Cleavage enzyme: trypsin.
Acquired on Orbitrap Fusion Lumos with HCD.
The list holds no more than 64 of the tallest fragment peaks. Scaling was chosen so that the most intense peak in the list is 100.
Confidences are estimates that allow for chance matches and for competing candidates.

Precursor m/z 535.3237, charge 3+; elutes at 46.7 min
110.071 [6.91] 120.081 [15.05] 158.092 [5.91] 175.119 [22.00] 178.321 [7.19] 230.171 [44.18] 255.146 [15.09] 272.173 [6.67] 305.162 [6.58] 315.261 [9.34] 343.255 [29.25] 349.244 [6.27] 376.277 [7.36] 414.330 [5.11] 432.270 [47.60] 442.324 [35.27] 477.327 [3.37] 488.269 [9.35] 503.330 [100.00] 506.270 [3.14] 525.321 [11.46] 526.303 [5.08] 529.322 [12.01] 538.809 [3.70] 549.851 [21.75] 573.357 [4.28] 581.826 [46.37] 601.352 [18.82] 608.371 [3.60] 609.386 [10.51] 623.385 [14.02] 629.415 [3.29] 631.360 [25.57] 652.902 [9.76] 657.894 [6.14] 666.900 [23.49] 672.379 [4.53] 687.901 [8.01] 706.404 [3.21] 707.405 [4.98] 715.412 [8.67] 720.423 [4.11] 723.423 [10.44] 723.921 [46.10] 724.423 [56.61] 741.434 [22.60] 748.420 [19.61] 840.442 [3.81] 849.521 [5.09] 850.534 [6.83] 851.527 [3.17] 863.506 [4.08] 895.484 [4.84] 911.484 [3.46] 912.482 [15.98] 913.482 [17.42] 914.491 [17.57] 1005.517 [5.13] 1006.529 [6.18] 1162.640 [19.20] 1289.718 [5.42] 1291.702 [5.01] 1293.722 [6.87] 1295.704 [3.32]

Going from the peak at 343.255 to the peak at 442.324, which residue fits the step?
They sit 99.069 apart, and that matches valine (V) (residue mass 99.068).

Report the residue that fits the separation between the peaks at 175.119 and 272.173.
Here the gap is 97.054, a match for proline (P) with its residue mass of 97.053.

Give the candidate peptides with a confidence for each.
* (+229.16)-LVPSDK(+229.16)FSPR: 99%

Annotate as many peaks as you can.
120.081 is imm F, 158.092 is y1-NH3, 175.119 is y1, 230.171 is whole tag, 255.146 is y2-NH3, 272.173 is y2, 315.261 is a1, 343.255 is b1, 414.330 is a2, 432.270 is y5^2+, 442.324 is b2, 506.270 is y4, 529.322 is p-H2O^3+, 549.851 is b6^2+, 581.826 is y8^2+, 623.385 is b7^2+, 631.360 is y9^2+, 657.894 is b8-H2O^2+, 666.900 is b8^2+, 723.423 is b5-H2O, 741.434 is b5, 1162.640 is y8
Apparently also in the isolation window: (+229.16)-GNSLFFR (2+, m/z 535.30): 488.269 is b3, 601.352 is b4, 748.420 is b5, 895.484 is b6